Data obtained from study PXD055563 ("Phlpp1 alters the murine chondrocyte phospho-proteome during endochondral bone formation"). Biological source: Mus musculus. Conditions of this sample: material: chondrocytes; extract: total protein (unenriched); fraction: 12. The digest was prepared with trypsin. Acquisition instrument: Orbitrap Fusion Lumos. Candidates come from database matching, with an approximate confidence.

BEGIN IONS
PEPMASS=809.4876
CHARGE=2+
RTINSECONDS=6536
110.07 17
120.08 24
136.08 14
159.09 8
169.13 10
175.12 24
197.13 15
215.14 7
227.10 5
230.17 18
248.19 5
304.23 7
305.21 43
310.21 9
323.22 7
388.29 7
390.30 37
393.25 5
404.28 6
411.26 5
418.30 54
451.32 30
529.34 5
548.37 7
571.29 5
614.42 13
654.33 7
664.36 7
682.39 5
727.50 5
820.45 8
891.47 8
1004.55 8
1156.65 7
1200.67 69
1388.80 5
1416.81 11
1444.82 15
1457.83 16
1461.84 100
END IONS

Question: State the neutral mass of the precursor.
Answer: Neutral mass: 1616.961 Da; formula: (m/z − 1.00728) × 2.

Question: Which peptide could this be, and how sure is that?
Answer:
- (+304.21)-LPVLTC(+57.02)TLQLR	almost certain, 99%

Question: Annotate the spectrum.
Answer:
| m/z | ion |
|---|---|
| 175.12 | y1 |
| 305.21 | intact tag |
| 310.21 | PVL internal |
| 390.30 | a1 |
| 411.26 | PVLT internal |
| 418.30 | b1 |
| 529.34 | y4 |
| 571.29 | PVLTC(+57.02) internal |
| 614.42 | b3 |
| 727.50 | b4 |
| 891.47 | y7 |
| 1004.55 | y8 |
| 1200.67 | y10 |

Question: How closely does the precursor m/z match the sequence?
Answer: The calculated m/z is 809.4877, so the error is -0.1 ppm.

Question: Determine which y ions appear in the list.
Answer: y1, y4, y7, y8 and y10.

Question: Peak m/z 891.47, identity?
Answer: m/z 891.47 is identified as y7, representing the last 7 residues (TCTLQLR), charge 1+.

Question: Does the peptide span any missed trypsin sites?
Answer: Missed sites: 0.